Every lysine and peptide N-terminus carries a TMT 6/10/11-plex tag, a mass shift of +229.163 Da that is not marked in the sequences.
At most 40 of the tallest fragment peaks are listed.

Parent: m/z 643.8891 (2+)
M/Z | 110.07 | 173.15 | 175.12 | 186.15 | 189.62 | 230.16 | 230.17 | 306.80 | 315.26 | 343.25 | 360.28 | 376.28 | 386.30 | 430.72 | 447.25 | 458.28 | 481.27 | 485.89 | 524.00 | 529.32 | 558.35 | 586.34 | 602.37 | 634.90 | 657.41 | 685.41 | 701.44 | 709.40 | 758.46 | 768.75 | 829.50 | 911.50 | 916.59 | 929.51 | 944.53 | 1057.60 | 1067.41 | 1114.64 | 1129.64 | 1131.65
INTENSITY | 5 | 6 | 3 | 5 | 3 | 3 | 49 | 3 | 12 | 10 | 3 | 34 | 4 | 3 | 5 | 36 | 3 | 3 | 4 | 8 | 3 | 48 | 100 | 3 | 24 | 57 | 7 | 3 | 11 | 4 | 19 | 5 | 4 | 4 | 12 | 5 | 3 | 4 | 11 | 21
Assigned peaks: {"tag ion": 230.17, "a(1)": 315.26, "b(1)": 343.25, "y(1)": 376.28, "b(2)": 458.28, "b(3)": 529.32, "a(4)": 558.35, "b(4)": 586.34, "y(3)": 602.37, "a(5)": 657.41, "b(5)": 685.41, "y(4)": 701.44, "y(5)": 758.46, "y(6)": 829.50, "b(7)": 911.50, "y(7)": 944.53}
Ranked matches:
- LDAGVPEK 0.99
Molecular formula: C52[13C]8H101N11[15N]2O17; Calculated monoisotopic mass: 1285.7647 Da; Error: -0.9 ppm; Matched intensity: 79%; Cleavages seen: 6 of 7; Residues whose order the peaks leave open: P6-E7

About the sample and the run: Organism: Canis lupus familiaris. Experimental condition: strain: MDCK-II. Peptides were generated by digestion with trypsin. Analysis was carried out on Orbitrap Fusion Lumos.